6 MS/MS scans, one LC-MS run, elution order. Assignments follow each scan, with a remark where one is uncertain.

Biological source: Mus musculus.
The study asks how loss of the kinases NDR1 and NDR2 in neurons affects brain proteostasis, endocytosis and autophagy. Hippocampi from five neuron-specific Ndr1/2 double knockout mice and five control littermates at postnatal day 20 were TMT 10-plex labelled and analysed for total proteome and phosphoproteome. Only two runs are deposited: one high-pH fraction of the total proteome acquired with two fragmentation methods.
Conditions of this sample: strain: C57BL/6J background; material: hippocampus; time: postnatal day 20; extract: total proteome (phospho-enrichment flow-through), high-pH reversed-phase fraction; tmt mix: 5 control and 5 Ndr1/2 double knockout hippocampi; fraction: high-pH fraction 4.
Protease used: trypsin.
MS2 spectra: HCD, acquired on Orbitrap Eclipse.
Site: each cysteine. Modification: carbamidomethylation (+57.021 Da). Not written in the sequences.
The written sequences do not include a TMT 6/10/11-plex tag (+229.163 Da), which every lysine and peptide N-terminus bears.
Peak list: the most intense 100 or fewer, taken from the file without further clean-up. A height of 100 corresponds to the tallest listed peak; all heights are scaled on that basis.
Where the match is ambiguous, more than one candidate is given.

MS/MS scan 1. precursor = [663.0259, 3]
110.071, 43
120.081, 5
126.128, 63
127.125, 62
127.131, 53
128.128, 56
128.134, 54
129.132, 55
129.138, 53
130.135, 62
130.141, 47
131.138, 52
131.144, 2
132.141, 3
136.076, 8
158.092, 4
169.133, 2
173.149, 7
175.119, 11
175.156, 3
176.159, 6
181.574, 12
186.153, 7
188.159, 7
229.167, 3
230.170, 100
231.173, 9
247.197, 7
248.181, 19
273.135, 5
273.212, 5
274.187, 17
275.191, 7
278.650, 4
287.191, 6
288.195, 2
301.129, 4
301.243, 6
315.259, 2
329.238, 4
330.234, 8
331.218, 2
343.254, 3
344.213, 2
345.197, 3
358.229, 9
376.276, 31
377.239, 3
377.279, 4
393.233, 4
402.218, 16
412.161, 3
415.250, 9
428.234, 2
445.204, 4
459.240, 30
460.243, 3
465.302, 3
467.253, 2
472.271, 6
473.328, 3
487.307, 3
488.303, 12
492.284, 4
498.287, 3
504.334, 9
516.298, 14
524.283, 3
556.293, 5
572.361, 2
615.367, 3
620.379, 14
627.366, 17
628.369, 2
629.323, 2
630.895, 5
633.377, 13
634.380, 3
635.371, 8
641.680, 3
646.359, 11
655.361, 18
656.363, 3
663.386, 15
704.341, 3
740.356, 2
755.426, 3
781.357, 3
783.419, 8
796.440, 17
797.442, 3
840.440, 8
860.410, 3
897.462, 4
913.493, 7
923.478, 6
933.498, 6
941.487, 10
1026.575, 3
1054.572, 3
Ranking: none found

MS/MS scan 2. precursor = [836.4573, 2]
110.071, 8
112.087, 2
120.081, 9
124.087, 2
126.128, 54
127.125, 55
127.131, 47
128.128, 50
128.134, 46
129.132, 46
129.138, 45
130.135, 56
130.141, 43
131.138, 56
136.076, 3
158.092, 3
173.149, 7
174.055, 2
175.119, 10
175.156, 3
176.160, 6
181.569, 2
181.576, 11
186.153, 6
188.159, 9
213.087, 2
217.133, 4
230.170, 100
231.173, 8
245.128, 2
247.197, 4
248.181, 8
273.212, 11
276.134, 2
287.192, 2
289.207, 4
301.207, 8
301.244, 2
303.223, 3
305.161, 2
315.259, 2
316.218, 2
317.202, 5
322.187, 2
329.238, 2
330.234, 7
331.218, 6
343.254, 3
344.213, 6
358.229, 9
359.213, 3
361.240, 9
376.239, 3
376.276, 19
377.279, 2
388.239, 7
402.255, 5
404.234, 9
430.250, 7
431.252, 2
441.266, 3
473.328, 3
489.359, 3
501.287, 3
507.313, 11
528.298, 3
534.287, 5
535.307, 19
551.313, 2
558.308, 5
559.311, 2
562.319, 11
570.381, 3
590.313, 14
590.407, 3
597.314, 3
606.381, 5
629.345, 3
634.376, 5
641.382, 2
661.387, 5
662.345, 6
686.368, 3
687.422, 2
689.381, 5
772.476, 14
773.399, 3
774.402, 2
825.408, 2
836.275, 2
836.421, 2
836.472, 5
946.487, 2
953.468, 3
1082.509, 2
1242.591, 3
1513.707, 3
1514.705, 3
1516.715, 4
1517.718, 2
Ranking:
  NW[Trp->Kynurenin]QYQETIK | 40%
Matched peaks:
reporter ion	126.128
reporter ion	127.125
reporter ion	127.131
reporter ion	128.128
reporter ion	128.134
reporter ion	129.132
reporter ion	129.138
reporter ion	130.135
reporter ion	130.141
reporter ion	131.138
imm(Y)	136.076
whole tag	230.170
whole tag isotope	231.173
a1	316.218
b1	344.213
y1	376.276
y1 isotope	377.279
y2	489.359
b2	534.287
y3	590.407
b3	662.345
b4	825.408
b5	953.468
b6	1082.509

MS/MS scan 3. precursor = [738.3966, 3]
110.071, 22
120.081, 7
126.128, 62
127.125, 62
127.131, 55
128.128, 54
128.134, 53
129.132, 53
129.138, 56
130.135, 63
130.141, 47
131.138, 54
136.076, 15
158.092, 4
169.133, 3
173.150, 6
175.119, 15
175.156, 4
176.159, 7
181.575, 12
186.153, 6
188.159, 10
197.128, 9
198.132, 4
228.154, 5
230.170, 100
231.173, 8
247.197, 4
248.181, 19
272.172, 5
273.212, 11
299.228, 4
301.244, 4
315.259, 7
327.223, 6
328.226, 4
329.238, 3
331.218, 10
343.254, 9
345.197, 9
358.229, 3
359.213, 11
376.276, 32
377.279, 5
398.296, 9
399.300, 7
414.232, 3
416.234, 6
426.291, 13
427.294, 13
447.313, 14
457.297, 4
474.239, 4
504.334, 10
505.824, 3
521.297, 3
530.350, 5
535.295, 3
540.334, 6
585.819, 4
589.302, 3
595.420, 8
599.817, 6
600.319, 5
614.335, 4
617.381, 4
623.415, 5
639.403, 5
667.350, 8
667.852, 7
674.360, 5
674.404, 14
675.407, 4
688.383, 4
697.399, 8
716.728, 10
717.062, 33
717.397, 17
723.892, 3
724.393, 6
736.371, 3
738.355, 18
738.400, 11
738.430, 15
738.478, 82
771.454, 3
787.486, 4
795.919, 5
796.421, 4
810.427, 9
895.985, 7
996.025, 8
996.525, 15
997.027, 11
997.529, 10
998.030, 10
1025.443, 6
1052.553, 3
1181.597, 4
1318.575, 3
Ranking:
  EGPTGRLEEYLGSM[Oxidation]AK at M+1 | 99%
Matched peaks:
reporter ion	126.128
reporter ion	127.125
reporter ion	127.131
reporter ion	128.128
reporter ion	128.134
reporter ion	129.132
reporter ion	129.138
reporter ion	130.135
reporter ion	130.141
reporter ion	131.138
imm(Y)	136.076
whole tag	230.170
whole tag isotope	231.173
a1	331.218
b1	359.213
y1	376.276
y1 isotope	377.279
b6 2+	414.232
b2	416.234
y2	447.313
y3-CH4SO	530.350
b8 2+	535.295
b9 2+	599.817
b9 2+ isotope	600.319
b4	614.335
y4-CH4SO	617.381
y5-CH4SO	674.404
y5-CH4SO isotope	675.407
precursor-CH4SO 3+	716.728
precursor-CH4SO 3+ isotope	717.062
precursor-CH4SO 3+ 2nd isotope	717.397
y6-CH4SO	787.486
b6-NH3	810.427
b8-NH3	1052.553
b9-NH3	1181.597

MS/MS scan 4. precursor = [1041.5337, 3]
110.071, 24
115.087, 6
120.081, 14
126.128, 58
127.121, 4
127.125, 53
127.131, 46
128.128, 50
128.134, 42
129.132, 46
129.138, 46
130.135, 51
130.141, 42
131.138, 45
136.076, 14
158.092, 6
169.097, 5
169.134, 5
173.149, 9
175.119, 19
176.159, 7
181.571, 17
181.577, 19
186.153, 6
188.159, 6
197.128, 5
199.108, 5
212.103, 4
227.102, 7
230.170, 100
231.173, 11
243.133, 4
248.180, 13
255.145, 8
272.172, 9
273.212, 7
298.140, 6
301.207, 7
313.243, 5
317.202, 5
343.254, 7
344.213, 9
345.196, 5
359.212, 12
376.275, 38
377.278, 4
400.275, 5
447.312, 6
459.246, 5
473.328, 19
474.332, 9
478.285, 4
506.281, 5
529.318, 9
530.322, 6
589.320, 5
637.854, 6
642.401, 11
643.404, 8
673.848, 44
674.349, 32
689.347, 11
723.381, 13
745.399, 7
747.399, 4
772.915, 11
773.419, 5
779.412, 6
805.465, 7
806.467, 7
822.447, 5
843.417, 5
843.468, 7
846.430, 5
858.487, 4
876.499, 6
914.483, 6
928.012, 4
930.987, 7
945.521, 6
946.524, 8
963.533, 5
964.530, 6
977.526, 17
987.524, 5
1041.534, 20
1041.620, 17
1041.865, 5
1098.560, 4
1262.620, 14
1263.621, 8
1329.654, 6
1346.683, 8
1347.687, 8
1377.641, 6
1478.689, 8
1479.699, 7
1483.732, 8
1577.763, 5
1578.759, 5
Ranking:
  NFGGVRIEEDVVVTDSGMELLTCVPR at M+1 | 99%
Matched peaks:
imm(F)	120.081
reporter ion	126.128
reporter ion	127.121
reporter ion	127.125
reporter ion	127.131
reporter ion	128.128
reporter ion	128.134
reporter ion	129.132
reporter ion	129.138
reporter ion	130.135
reporter ion	130.141
reporter ion	131.138
y1-NH3	158.092
y1	175.119
whole tag	230.170
whole tag isotope	231.173
y2-NH3	255.145
y2	272.172
b1	344.213
b7-H2O 2+	478.285
b10 2+	673.848
b10 2+ isotope	674.349
b11 2+	723.381
y6	745.399
b12 2+	772.915
b12 2+ isotope	773.419
b13 2+	822.447
b6-NH3	843.468
y7	858.487
y8	987.524
y11	1262.620
y11 isotope	1263.621
b10-NH3	1329.654
b10	1346.683
b10 isotope	1347.687
y12	1377.641
y13	1478.689
y13 isotope	1479.699
y14	1577.763
y14 isotope	1578.759

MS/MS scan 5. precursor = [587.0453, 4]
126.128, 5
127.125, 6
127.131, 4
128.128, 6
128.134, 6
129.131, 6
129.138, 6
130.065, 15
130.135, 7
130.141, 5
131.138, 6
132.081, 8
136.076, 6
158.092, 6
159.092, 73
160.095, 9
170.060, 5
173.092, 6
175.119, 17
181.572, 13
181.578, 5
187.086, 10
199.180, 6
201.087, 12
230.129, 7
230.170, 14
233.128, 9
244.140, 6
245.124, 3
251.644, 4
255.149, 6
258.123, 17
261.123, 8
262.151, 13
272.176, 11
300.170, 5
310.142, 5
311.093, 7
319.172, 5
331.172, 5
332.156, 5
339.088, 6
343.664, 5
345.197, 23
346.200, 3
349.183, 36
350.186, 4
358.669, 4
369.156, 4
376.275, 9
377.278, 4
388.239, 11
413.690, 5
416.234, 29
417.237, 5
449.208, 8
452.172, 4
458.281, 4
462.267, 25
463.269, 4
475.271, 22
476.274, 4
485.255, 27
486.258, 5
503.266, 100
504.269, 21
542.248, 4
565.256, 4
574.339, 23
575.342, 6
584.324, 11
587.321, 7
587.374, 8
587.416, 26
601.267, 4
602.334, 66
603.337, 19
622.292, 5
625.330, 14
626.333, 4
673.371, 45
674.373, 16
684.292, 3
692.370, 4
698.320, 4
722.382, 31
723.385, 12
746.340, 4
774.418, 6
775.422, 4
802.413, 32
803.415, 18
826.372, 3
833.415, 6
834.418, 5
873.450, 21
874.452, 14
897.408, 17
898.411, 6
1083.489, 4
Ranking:
  DASVAEAWLLGQEPYLSSR + an aluminium ion in place of three protons (+23.958 Da) (site open) | 90%
Matched peaks:
reporter ion	126.128
reporter ion	127.125
reporter ion	127.131
reporter ion	128.128
reporter ion	128.134
reporter ion	129.131
reporter ion	129.138
reporter ion	130.135
reporter ion	130.141
reporter ion	131.138
imm(Y)	136.076
y1-NH3	158.092
imm(W)	159.092
imm(W) isotope	160.095
y1	175.119
internal-AW-CO	230.129
whole tag	230.170
internal-PY-CO	233.128
y2-H2O	244.140
y2-NH3	245.124
internal-AW	258.123
internal-PY	261.123
y2	262.151
internal-WL-CO	272.176
internal-WL	300.170
y3-H2O	331.172
y3-NH3	332.156
b1	345.197
b1 isotope	346.200
y3	349.183
y3 isotope	350.186
a2	388.239
b2	416.234
b2 isotope	417.237
y4	462.267
y4 isotope	463.269
a3	475.271
a3 isotope	476.274
b3-H2O	485.255
b3-H2O isotope	486.258
b3	503.266
b3 isotope	504.269
a4	574.339
a4 isotope	575.342
b4-H2O	584.324
b4	602.334
b4 isotope	603.337
y5	625.330
y5 isotope	626.333
b5	673.371
b5 isotope	674.373
y6	722.382
y6 isotope	723.385
b6	826.372
y7-H2O	833.415
y7-H2O isotope	834.418
b7	897.408
b7 isotope	898.411
b8	1083.489

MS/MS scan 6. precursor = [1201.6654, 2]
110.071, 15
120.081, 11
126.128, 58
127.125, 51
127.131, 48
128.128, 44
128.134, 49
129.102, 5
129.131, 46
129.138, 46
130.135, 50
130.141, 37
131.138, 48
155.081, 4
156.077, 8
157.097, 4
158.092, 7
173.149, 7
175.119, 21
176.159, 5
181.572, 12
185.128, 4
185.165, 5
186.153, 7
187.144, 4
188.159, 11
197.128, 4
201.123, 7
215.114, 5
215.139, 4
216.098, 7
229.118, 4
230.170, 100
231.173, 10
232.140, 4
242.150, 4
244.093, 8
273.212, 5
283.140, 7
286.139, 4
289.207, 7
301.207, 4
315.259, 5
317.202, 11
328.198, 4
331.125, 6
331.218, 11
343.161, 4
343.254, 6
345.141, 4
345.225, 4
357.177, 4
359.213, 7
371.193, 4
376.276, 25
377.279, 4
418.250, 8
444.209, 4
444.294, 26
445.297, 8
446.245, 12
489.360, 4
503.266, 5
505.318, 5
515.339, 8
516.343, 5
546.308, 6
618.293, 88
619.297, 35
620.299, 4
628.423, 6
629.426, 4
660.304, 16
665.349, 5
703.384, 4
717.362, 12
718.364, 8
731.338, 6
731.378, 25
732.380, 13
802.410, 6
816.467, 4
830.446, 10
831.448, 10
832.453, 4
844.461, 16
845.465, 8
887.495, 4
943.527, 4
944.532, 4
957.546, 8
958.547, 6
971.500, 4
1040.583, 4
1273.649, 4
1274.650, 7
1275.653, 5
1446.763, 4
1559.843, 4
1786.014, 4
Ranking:
  SEGDLILTLSQESLQDVLGR | 90%
Matched peaks:
reporter ion	126.128
reporter ion	127.125
reporter ion	127.131
reporter ion	128.128
reporter ion	128.134
reporter ion	129.131
reporter ion	129.138
reporter ion	130.135
reporter ion	130.141
reporter ion	131.138
y1-NH3	158.092
y1	175.119
y2-NH3	215.114
whole tag	230.170
whole tag isotope	231.173
y2	232.140
internal-GDL	286.139
a1	289.207
b1	317.202
y3-NH3	328.198
internal-QDV	343.161
internal-SQE	345.141
y3	345.225
internal-LQD	357.177
a2	418.250
internal-SLQD	444.209
y4	444.294
y4 isotope	445.297
b2	446.245
b3	503.266
b4	618.293
b4 isotope	619.297
b4 2nd isotope	620.299
a5	703.384
b5	731.378
b5 isotope	732.380
a6	816.467
b6	844.461
b6 isotope	845.465
y8	887.495
b7	957.546
b7 isotope	958.547
b8-H2O	1040.583